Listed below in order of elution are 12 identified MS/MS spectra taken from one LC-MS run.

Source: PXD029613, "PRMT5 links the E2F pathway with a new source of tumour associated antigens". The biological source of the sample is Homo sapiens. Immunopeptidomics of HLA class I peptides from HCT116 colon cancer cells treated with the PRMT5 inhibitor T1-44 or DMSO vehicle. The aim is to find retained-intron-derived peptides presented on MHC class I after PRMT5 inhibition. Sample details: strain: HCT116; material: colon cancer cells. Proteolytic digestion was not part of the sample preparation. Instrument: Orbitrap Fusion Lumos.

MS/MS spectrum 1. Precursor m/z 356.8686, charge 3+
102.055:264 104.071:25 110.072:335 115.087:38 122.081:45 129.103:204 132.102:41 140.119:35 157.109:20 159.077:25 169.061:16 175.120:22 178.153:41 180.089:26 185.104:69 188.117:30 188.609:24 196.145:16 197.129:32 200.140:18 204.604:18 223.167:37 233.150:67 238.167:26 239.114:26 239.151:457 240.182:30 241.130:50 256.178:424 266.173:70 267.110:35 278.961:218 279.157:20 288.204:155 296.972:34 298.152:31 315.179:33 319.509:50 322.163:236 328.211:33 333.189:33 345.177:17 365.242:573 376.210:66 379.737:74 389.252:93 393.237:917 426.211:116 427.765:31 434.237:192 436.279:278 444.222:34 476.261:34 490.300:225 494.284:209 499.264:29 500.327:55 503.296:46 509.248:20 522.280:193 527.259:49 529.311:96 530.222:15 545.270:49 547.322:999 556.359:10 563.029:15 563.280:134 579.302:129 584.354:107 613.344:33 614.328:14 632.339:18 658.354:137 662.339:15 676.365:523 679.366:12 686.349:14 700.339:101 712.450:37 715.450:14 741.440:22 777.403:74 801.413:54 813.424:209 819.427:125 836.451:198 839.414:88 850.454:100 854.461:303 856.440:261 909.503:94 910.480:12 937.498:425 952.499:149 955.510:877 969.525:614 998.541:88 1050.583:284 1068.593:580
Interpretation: VRHEGTRTL
Confidence in the match: very high
Also possible: none
Calculated mass: 1067.5836 Da
Precursor error: +0.4 ppm
Intensity explained: 62%
Ions assigned: Imm-E = 102.055 | Imm-H = 110.072 | y1 = 132.102 | internal-GT = 159.077 | b3-H2O²⁺ = 188.117 | b3-NH3²⁺ = 188.609 | y2 = 233.150 | b2-H2O = 238.167 | internal-HE-CO = 239.114 | b2-NH3 = 239.151 | b2 = 256.178 | internal-HE = 267.110 | internal-GTR = 315.179 | a3 = 365.242 | b3-NH3 = 376.210 | y3 = 389.252 | b3 = 393.237 | internal-EGTR = 444.222 | y8-H2O²⁺ = 476.261 | y4 = 490.300 | a4 = 494.284 | b4 = 522.280 | y5-H2O = 529.311 | y5 = 547.322 | b5 = 579.302 | y6-H2O = 658.354 | b6-H2O = 662.339 | y6 = 676.365 | y7 = 813.424 | b7-NH3 = 819.427 | b7 = 836.451 | a8 = 909.503 | b8 = 937.498 | y8-NH3 = 952.499 | y8 = 969.525 | precursor = 1068.593

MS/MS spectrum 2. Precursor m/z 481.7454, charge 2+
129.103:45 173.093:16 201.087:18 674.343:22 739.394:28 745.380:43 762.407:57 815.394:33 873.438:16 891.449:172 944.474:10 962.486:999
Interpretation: AEASMRARA
Confidence in the match: high
Also possible: none
Calculated mass: 961.4763 Da
Precursor error: -0.1 ppm
Intensity explained: 92%
Ions assigned: a2 = 173.093 | b2 = 201.087 | y6-NH3 = 674.343 | y7-NH3 = 745.380 | y7 = 762.407 | b8 = 873.438 | y8 = 891.449 | precursor = 962.486

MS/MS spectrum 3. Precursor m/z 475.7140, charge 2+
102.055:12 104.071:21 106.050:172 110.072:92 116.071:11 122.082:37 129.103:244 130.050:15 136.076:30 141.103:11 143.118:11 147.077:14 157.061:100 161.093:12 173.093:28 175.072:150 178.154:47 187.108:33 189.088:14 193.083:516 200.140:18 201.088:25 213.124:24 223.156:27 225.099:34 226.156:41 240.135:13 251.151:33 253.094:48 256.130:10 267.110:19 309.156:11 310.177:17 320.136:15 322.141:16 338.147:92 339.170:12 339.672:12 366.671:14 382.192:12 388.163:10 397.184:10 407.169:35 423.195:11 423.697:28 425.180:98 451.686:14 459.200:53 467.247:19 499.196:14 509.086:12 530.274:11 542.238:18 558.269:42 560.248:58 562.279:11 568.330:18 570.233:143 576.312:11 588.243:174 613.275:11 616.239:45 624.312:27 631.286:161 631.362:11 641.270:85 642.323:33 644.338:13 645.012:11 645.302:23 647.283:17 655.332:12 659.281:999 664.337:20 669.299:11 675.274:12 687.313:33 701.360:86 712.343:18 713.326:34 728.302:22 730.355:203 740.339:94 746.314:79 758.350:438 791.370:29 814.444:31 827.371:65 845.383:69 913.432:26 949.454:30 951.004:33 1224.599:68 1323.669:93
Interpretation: AEHSYAVSS
Confidence in the match: very high
Also possible: none
Calculated mass: 949.4141 Da
Precursor error: -0.7 ppm
Intensity explained: 68%
Ions assigned: Imm-E = 102.055 | y1 = 106.050 | Imm-H = 110.072 | Imm-Y = 136.076 | a2 = 173.093 | y2-H2O = 175.072 | internal-VS = 187.108 | y2 = 193.083 | b2 = 201.088 | internal-HS = 225.099 | internal-EH = 267.110 | b3-H2O = 320.136 | internal-SYA = 322.141 | b3 = 338.147 | y7-H2O²⁺ = 366.671 | internal-HSY = 388.163 | a4 = 397.184 | b4-H2O = 407.169 | b8²⁺ = 423.195 | b4 = 425.180 | internal-HSYA = 459.200 | a5 = 560.248 | b5-H2O = 570.233 | b5 = 588.243 | a6 = 631.286 | b6-H2O = 641.270 | b6 = 659.281 | a7 = 730.355 | b7-H2O = 740.339 | b7 = 758.350 | b8-H2O = 827.371 | b8 = 845.383

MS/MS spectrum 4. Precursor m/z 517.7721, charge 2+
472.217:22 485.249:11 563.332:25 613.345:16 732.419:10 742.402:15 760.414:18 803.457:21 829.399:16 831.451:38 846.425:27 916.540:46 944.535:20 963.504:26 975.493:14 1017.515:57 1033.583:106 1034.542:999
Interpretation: READFARVA
Confidence in the match: high
Also possible: none
Calculated mass: 1033.5305 Da
Precursor error: -0.8 ppm
Intensity explained: 73%
Ions assigned: b4 = 472.217 | y5 = 563.332 | b7-NH3 = 829.399 | b7 = 846.425 | precursor = 1034.542
Probable second peptide in the scan: REAQKFALA [z=2] - b4 = 485.249 | b5 = 613.345 | b6 = 760.414 | b7 = 831.451 | b8 = 944.535

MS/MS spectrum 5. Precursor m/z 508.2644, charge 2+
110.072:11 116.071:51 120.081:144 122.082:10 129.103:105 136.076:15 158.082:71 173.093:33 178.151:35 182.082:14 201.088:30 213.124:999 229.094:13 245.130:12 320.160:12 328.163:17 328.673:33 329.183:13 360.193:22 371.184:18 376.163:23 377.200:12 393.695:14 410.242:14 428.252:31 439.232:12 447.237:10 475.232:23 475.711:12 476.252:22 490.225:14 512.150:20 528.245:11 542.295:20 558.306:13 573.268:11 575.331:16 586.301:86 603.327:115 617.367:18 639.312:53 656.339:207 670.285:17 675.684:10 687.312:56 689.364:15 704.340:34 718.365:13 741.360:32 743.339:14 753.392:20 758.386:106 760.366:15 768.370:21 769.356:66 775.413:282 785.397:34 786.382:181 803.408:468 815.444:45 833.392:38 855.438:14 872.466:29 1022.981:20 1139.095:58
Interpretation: AEKVNNFPP
Confidence in the match: very high
Also possible: none
Calculated mass: 1014.5134 Da
Precursor error: +0.8 ppm
Intensity explained: 69%
Ions assigned: y1 = 116.071 | Imm-F = 120.081 | a2 = 173.093 | b2 = 201.088 | y2 = 213.124 | internal-NN = 229.094 | internal-FP = 245.130 | b6-NH3²⁺ = 320.160 | internal-VNN = 328.163 | b6²⁺ = 328.673 | b3 = 329.183 | y3 = 360.193 | internal-NNF = 376.163 | b7-NH3²⁺ = 393.695 | b4-H2O = 410.242 | b4 = 428.252 | internal-VNNF = 475.232 | b5 = 542.295 | b6-NH3 = 639.312 | b6 = 656.339 | a7 = 775.413 | b7-H2O = 785.397 | b7-NH3 = 786.382 | b7 = 803.408 | y7 = 815.444

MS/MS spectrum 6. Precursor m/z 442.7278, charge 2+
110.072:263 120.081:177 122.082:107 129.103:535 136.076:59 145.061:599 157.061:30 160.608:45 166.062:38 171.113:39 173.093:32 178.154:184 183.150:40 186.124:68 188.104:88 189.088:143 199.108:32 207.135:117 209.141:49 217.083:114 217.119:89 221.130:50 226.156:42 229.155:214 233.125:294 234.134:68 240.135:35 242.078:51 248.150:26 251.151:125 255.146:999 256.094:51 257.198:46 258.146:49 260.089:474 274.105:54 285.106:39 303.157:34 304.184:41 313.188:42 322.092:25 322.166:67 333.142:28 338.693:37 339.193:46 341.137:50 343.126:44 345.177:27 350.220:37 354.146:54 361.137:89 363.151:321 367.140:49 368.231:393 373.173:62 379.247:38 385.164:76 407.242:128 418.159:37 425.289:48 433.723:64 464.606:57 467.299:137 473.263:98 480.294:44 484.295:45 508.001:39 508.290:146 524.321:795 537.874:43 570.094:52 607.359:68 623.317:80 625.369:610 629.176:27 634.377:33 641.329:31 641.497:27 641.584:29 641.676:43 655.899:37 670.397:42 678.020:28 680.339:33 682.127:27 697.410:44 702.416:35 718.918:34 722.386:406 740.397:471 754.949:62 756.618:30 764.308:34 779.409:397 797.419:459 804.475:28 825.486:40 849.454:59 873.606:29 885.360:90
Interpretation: SGDTGVIHV
Confidence in the match: very high
Also possible: none
Calculated mass: 883.4399 Da
Precursor error: +1.2 ppm
Intensity explained: 60%
Ions assigned: Imm-H = 110.072 | b2 = 145.061 | internal-DT-CO = 189.088 | internal-DT = 217.083 | internal-TGV-H2O = 240.135 | b3-H2O = 242.078 | internal-IH = 251.151 | y2 = 255.146 | internal-GDT-H2O = 256.094 | internal-TGV = 258.146 | b3 = 260.089 | internal-GDT = 274.105 | y6-H2O²⁺ = 304.184 | y6²⁺ = 313.188 | a4 = 333.142 | b4-H2O = 343.126 | y3-H2O = 350.220 | b4 = 361.137 | y3 = 368.231 | internal-DTGV = 373.173 | internal-GVIH = 407.242 | b5 = 418.159 | precursor-H2O²⁺ = 433.723 | y4 = 467.299 | y5 = 524.321 | y6-H2O = 607.359 | y6 = 625.369 | y7-H2O = 722.386 | y7 = 740.397 | y8-H2O = 779.409 | y8 = 797.419

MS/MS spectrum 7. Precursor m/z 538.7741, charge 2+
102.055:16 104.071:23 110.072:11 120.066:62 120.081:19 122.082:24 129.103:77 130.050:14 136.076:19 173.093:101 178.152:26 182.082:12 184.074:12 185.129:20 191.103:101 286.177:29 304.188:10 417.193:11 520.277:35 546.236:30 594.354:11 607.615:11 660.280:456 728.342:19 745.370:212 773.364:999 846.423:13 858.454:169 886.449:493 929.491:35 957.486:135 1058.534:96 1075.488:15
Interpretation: REMENIIAT
Confidence in the match: very high
Also possible: none
Calculated mass: 1075.5332 Da
Precursor error: +0.4 ppm
Intensity explained: 87%
Ions assigned: y1-H2O = 102.055 | y1 = 120.066 | y2-H2O = 173.093 | internal-IA = 185.129 | y2 = 191.103 | y3-H2O = 286.177 | y3 = 304.188 | b3 = 417.193 | b4 = 546.236 | b5 = 660.280 | a6 = 745.370 | b6 = 773.364 | a7 = 858.454 | b7 = 886.449 | a8 = 929.491 | b8 = 957.486

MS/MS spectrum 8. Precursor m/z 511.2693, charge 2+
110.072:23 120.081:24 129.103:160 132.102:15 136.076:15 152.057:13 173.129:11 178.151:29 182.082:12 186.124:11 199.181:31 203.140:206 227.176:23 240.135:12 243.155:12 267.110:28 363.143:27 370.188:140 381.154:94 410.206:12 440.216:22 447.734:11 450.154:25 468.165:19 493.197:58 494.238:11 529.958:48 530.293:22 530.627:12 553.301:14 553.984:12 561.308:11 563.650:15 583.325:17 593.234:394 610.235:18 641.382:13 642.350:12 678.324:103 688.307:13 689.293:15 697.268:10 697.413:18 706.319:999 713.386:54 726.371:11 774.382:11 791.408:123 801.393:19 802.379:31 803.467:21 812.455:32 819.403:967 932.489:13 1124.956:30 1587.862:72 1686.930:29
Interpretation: HENPDIIIA
Confidence in the match: very high
Also possible: none
Calculated mass: 1020.5240 Da
Precursor error: +0.0 ppm
Intensity explained: 75%
Ions assigned: Imm-H = 110.072 | internal-II-CO = 199.181 | y2 = 203.140 | internal-II = 227.176 | b2 = 267.110 | b3-H2O = 363.143 | b3 = 381.154 | b7²⁺ = 410.206 | internal-NPDI = 440.216 | b5 = 593.234 | a6 = 678.324 | b6-H2O = 688.307 | b6-NH3 = 689.293 | b6 = 706.319 | a7 = 791.408 | b7-H2O = 801.393 | b7-NH3 = 802.379 | b7 = 819.403 | b8 = 932.489

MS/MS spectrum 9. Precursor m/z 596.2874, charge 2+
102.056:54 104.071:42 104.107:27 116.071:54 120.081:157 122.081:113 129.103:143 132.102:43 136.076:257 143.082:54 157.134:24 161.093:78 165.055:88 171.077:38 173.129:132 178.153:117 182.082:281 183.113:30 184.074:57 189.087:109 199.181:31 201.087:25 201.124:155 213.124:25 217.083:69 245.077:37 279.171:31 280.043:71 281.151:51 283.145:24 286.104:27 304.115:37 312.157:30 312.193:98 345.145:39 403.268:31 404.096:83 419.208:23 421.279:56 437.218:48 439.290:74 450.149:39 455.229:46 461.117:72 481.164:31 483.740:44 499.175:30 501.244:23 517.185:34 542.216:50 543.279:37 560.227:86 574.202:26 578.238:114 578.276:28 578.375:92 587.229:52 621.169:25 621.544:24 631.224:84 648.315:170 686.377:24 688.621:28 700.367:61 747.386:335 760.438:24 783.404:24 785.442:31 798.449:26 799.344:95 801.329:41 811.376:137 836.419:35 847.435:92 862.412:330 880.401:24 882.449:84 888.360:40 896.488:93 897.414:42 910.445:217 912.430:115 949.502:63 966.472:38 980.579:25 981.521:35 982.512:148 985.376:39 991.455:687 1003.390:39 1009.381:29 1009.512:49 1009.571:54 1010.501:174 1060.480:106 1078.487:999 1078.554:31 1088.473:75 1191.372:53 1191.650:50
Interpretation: LSEDVRFYY
Confidence in the match: very high
Also possible: none
Calculated mass: 1190.5608 Da
Precursor error: -0.5 ppm
Intensity explained: 50%
Ions assigned: Imm-E = 102.056 | Imm-F = 120.081 | Imm-Y = 136.076 | a2 = 173.129 | y1 = 182.082 | b2-H2O = 183.113 | internal-SE-CO = 189.087 | b2 = 201.124 | internal-SE = 217.083 | internal-ED = 245.077 | b3-H2O = 312.157 | y2 = 345.145 | y4 = 648.315 | b6 = 700.367 | y5 = 747.386 | b7 = 847.435 | y6 = 862.412 | y7 = 991.455 | b8 = 1010.501 | y8-H2O = 1060.480 | y8 = 1078.487

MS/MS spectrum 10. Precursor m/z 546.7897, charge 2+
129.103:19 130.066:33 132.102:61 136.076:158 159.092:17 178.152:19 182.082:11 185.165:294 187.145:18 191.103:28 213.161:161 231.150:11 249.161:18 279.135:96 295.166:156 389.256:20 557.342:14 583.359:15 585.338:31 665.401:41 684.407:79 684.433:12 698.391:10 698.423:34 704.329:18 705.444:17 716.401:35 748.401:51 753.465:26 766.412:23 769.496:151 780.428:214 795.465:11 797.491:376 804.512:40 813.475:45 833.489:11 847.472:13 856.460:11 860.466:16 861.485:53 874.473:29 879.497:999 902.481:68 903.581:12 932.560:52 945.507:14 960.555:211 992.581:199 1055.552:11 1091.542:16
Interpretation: KLFPETWTA
Confidence in the match: high
Also possible: none
Calculated mass: 1091.5651 Da
Precursor error: -0.3 ppm
Intensity explained: 5%
Ions assigned: Imm-W = 159.092 | y2 = 191.103 | b3 = 389.256 | b6-H2O = 698.391 | y6 = 704.329 | b6 = 716.401 | b7 = 902.481
Probable second peptide in the scan: VLVDRTIYI [z=2] - y1 = 132.102 | b2 = 213.161 | y2 = 295.166 | b5 = 583.359 | y5 = 665.401 | b6 = 684.407 | y6 = 780.428 | b7 = 797.491 | y7 = 879.497 | b8 = 960.555 | y8 = 992.581

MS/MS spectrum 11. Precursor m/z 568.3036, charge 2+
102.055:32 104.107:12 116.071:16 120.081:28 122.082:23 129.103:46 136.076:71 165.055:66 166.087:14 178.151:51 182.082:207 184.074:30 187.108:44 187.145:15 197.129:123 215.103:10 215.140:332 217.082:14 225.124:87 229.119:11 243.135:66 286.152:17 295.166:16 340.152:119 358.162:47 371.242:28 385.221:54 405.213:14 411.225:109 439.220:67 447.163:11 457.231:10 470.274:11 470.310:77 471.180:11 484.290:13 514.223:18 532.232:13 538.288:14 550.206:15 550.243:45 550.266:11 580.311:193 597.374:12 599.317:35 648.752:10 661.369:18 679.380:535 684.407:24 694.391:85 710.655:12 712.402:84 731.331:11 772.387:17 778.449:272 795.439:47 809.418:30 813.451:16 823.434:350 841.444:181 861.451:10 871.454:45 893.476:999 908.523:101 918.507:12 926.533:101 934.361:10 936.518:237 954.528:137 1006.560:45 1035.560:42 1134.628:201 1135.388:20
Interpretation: ELDVVREIY
Confidence in the match: very high
Also possible: none
Calculated mass: 1134.5921 Da
Precursor error: +0.5 ppm
Intensity explained: 76%
Ions assigned: a1 = 102.055 | Imm-Y = 136.076 | y1 = 182.082 | internal-DV-CO = 187.108 | internal-DV = 215.103 | a2 = 215.140 | b2-H2O = 225.124 | internal-LD = 229.119 | b2 = 243.135 | internal-RE = 286.152 | y2 = 295.166 | b3-H2O = 340.152 | b3 = 358.162 | internal-VRE = 385.221 | b4-H2O = 439.220 | b4 = 457.231 | internal-DVVR = 470.274 | internal-VVRE = 484.290 | b5-H2O = 538.288 | y4 = 580.311 | y5-H2O = 661.369 | y5 = 679.380 | a6 = 684.407 | b6-H2O = 694.391 | b6 = 712.402 | y6 = 778.449 | a7 = 813.451 | b7-H2O = 823.434 | b7 = 841.444 | y7 = 893.476 | a8 = 926.533 | b8-H2O = 936.518 | b8 = 954.528 | y8 = 1006.560

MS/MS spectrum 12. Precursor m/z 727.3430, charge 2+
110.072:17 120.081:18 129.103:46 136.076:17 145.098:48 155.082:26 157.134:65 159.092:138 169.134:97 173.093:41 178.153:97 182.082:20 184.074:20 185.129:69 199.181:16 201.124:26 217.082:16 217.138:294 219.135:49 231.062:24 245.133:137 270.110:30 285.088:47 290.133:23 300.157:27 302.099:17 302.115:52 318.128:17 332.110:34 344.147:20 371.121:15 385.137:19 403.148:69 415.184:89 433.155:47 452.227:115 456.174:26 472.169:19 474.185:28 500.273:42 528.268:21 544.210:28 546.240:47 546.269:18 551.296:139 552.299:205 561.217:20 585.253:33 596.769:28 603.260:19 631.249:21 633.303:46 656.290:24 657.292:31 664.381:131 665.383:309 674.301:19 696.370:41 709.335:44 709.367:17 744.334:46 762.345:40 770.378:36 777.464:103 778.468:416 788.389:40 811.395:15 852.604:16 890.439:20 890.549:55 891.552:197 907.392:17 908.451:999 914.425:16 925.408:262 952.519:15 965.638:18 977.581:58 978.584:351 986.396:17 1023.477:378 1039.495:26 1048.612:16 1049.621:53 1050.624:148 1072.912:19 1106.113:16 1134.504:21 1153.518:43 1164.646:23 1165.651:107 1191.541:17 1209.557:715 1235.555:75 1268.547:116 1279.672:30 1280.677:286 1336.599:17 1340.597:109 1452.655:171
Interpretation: IMWDPDRYGTTV
Confidence in the match: very high
Also possible: none
Calculated mass: 1452.6708 Da
Precursor error: +0.5 ppm
Intensity explained: 38%
Ions assigned: Imm-Y = 136.076 | Imm-W = 159.092 | y2-H2O = 201.124 | a2 = 217.138 | y2 = 219.135 | b2 = 245.133 | internal-MWD = 433.155 | b4 = 546.240 | y10-NH3²⁺ = 596.769 | y6 = 696.370 | y7 = 811.395 | y8-H2O = 890.439 | y8 = 908.451 | b7 = 914.425 | y9 = 1023.477 | b9 = 1134.504 | y10-H2O = 1191.541 | y10 = 1209.557 | b10 = 1235.555 | b11 = 1336.599 | y11 = 1340.597